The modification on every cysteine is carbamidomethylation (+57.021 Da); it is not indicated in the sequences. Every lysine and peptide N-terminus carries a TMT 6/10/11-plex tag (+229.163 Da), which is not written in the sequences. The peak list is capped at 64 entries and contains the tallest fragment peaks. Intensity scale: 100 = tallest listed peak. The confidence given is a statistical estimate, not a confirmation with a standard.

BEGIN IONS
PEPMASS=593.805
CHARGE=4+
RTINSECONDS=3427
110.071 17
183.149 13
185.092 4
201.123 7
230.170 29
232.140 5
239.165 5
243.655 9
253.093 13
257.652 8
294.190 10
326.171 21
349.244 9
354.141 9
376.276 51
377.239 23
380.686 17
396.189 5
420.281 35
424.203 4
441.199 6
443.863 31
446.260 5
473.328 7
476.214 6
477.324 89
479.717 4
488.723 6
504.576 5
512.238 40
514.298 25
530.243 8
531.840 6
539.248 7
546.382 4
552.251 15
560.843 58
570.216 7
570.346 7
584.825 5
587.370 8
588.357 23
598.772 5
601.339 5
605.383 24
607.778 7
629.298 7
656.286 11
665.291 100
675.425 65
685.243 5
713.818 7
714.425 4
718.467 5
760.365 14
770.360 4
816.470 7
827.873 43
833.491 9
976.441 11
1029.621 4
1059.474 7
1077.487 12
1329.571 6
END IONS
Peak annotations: 376.276 y1, 477.324 y2, 239.165 y2²⁺, 605.383 y3, 718.467 y4, 833.491 y5, 377.239 b1, 514.298 b2, 257.652 b2²⁺, 760.365 b4, 380.686 b4²⁺, 424.203 b5²⁺, 976.441 b6, 488.723 b6²⁺, 1077.487 b7, 539.248 b7²⁺, 607.778 b8²⁺, 1329.571 b9, 665.291 b9²⁺, 443.863 b9³⁺, 713.818 b10²⁺, 476.214 b10³⁺, 770.360 b11²⁺, 827.873 b12²⁺, 552.251 b12³⁺, 587.370 y3-H2O, 588.357 y3-NH3, 294.190 y3-H2O²⁺, 816.470 y5-NH3, 479.717 b6-H2O²⁺, 1059.474 b7-H2O, 530.243 b7-H2O²⁺, 598.772 b8-H2O²⁺, 656.286 b9-H2O²⁺, 349.244 a1, 253.093 HD internal, 326.171 DPI internal, 354.141 THD internal, 441.199 DPID internal, 110.071 H immonium, 230.170 whole tag
Candidate sequences:
* FHMDSETHDPIDLQTK - secure, 99%
Modifications: only the fixed ones | Elemental formula: C98[13C]8H164N24[15N]2O33S | Theoretical neutral mass: 2371.1884 Da | Observed mass: 2371.191 Da

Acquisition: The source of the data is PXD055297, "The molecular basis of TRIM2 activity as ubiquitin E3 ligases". The study's record names Homo sapiens and Mus musculus. Sample conditions: method: TMT isobaric labelling, high pH reversed-phase fractionation, nanoLC-MS/MS DDA; fraction: fraction 11. Digest: trypsin. Tandem mass spectra were obtained by HCD.